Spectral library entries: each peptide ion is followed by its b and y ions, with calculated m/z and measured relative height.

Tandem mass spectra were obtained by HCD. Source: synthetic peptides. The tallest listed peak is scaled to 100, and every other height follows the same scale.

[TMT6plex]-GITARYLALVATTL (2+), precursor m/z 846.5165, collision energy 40
    132.10;14 = y1
    233.15;37 = y2
    287.19;17 = b1
    400.28;16 = b2
    501.32;11 = b3
    502.81;18 = b7++
    538.33;69 = b8++
    572.36;7 = b4
    594.87;100 = b9++
    644.40;85 = b10++
    679.92;37 = b11++
    730.45;12 = b12++
    780.97;7 = b13++
    1004.61;7 = b7
    1075.65;15 = b8
    1188.73;21 = b9
    1287.80;14 = b10

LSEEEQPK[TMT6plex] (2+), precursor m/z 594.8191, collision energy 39
    201.12;5 = b2
    330.17;2 = b3
    376.28;14 = y1
    459.21;3 = b4
    473.33;100 = y2
    588.25;2 = b5
    601.39;7 = y3
    730.43;9 = y4
    859.47;5 = y5
    988.51;1 = y6

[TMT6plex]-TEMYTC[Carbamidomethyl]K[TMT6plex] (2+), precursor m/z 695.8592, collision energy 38
    331.22;49 = b1
    376.28;48 = y1
    460.26;100 = b2
    536.31;50 = y2
    591.30;67 = b3
    637.35;64 = y3
    754.36;49 = b4
    800.42;46 = y4
    855.41;31 = b5
    931.46;41 = y5
    1015.44;12 = b6
    1060.50;27 = y6

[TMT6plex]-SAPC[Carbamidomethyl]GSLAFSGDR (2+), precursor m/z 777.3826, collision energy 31
    175.12;60 = y1
    317.20;38 = b1
    388.24;72 = b2
    434.20;3 = y4
    581.27;5 = y5
    583.77;10 = y11++
    645.32;4 = b4
    652.30;4 = y6
    789.38;11 = b6
    902.46;14 = b7
    909.44;6 = y9
    973.50;25 = b8
    1120.57;12 = b9
    1166.53;100 = y11
    1207.60;5 = b10
    1237.56;32 = y12
    1379.65;45 = b12

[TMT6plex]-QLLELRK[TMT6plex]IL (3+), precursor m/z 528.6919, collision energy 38
    358.23;13 = b1
    379.78;13 = y4++
    436.32;100 = y5++
    471.31;20 = b2
    491.82;6 = b6++
    557.38;4 = y7++
    584.40;17 = b3
    602.44;10 = y3
    613.92;7 = y8++
    713.44;56 = b4
    826.52;3 = b5